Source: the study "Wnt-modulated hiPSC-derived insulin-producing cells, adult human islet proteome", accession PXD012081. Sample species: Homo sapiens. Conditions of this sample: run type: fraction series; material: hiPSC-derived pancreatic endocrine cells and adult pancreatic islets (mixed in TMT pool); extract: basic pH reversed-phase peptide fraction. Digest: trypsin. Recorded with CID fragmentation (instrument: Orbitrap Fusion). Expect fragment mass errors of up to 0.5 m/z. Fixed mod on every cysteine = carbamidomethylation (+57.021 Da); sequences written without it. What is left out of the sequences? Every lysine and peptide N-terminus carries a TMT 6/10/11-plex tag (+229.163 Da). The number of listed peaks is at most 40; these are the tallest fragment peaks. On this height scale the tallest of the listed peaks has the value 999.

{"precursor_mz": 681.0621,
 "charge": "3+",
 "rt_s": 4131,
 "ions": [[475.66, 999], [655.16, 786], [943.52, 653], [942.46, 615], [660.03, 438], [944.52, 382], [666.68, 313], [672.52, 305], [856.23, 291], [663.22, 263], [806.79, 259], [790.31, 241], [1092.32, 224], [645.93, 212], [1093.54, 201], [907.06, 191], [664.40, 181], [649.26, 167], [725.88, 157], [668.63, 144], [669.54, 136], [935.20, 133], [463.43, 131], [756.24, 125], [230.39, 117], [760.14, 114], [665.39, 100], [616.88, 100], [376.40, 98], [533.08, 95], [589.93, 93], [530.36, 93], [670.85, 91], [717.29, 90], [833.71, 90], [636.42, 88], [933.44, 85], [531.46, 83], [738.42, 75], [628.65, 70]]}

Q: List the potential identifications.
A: TVTGEFIDKESK, probability 0.99

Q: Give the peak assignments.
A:
ion	m/z
y4++	475.66
y11++	856.23
y7++	663.22
y10++	806.79
b10++	790.31
b9++	725.88
y2	463.43
y9++	756.24
y1	376.40
y5++	533.08
b5	717.29
b11++	833.71

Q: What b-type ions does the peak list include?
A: b5, b9, b10 and b11.

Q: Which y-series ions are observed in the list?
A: y1, y2, y4, y5, y7, y9, y10 and y11.

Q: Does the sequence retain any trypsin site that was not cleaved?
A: n = 1; after K9.